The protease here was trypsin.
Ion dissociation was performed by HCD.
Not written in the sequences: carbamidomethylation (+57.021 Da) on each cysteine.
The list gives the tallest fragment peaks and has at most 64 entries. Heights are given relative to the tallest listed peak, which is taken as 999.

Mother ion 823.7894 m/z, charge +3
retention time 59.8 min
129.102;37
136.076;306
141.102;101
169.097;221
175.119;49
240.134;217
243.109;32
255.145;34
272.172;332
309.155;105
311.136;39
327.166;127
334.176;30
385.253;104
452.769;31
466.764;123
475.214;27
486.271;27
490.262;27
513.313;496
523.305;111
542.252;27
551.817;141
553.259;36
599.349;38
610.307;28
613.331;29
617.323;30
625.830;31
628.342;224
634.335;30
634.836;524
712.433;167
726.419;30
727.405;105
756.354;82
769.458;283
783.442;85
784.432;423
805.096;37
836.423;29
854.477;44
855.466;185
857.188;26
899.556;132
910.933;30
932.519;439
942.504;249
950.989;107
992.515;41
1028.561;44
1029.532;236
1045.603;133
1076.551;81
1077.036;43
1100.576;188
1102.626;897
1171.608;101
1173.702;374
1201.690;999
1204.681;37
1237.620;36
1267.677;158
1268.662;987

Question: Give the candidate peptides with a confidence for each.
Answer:
* RSEILLGYLGVPAASSAGVN[Deamidated]GALPR - 99%

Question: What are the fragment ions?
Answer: 1201.690 [b11] | 1268.662 [y14] | 1102.626 [b10] | 634.836 [y14^2] | 513.313 [y5] | 932.519 [b8] | 784.432 [y8] | 1173.702 [a11] | 272.172 [y2] | 136.076 [immonium Y] | 769.458 [b7] | 942.504 [y10] | 1029.532 [y11] | 628.342 [y6] | 169.097 [internal PA] | 240.134 [internal PAA] | 1100.576 [y12] | 855.466 [y9] | 712.433 [b6] | 551.817 [b10^2] | 1045.603 [b9] | 327.166 [internal PAAS] | 466.764 [b8^2] | 523.305 [b9^2] | 727.405 [y7] | 385.253 [y3] | 1171.608 [y13] | 141.102 [internal PA-CO] | 175.119 [y1] | 599.349 [b5] | 255.145 [y2-NH3] | 625.830 [y14-H2O^2] | 334.176 [internal LGY] | 486.271 [b4]